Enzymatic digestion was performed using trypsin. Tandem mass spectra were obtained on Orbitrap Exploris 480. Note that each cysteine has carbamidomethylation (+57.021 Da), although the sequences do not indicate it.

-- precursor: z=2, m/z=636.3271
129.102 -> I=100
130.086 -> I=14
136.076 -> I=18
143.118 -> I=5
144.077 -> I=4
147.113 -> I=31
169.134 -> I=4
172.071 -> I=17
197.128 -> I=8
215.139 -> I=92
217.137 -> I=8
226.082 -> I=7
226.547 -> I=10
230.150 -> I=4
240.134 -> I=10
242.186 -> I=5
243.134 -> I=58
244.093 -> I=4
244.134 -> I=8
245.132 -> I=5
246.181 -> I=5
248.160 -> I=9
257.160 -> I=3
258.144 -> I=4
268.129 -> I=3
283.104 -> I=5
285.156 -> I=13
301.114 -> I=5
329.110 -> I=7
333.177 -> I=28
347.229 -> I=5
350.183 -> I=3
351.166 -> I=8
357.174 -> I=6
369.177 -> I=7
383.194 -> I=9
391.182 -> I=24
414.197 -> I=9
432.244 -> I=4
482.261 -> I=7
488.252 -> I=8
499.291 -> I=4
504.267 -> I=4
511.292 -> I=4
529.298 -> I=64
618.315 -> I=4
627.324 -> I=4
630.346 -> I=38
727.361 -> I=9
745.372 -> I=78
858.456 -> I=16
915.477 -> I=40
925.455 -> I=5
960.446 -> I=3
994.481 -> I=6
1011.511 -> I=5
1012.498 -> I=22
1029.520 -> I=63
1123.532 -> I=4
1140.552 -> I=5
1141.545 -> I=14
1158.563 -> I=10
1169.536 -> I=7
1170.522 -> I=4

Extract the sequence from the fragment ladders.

The precursor m/z of 636.3271 at charge 2+ translates to a neutral mass of 1270.640 Da.

y series, read from the C-terminus, starting from water plus a proton (19.018):
y1 147.113: +128.095 = K
y? 333.177: +186.064 = possibly W, or A + D, or E + G (order not shown)
y? 432.244: +99.067 = V
y? 529.298: +97.054 = P
y? 630.346: +101.048 = T
y? 745.372: +115.026 = D
y? 858.456: +113.084 = L/I
y? 915.477: +57.021 = G
y? 1029.520: +114.043 = N
y? 1158.563: +129.043 = E
Delta (MH+ - last y): 113.08 = L/I

Starting from a proton (1.007), the b series reads from the N-terminus:
b2 243.134: +242.127 = possibly E + L/I, or K + N (order not shown)
b3 357.174: +114.040 = N
b4 414.197: +57.023 = G

Partial sequence: LENGLDTPV<186.064>K. L = Leu or Ile.

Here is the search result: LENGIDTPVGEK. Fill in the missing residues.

186.064: GE, 186.064 by calculation
Its calculated mass is 1270.640 Da, and the precursor gives 1270.640.

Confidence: 0.99
Annotation:
y(1)-H2O: 129.102
y(1)-NH3: 130.086
internal-NG-CO: 144.077
y(1): 147.113
internal-PV-CO: 169.134
internal-NG: 172.071
internal-PV: 197.128
a(2): 215.139
internal-EN-H2O: 226.082
b(2): 243.134
internal-EN: 244.093
y(2)-H2O: 258.144
internal-ENG-H2O: 283.104
internal-NGI: 285.156
internal-ENG: 301.114
y(3): 333.177
b(3): 357.174
internal-PVGE: 383.194
b(4): 414.197
y(4): 432.244
y(5)-H2O: 511.292
y(5): 529.298
precursor-H2O++: 627.324
y(6): 630.346
y(7)-H2O: 727.361
y(7): 745.372
y(8): 858.456
y(9): 915.477
y(10)-H2O: 1011.511
y(10)-NH3: 1012.498
y(10): 1029.520
y(11)-H2O: 1140.552
y(11)-NH3: 1141.545
y(11): 1158.563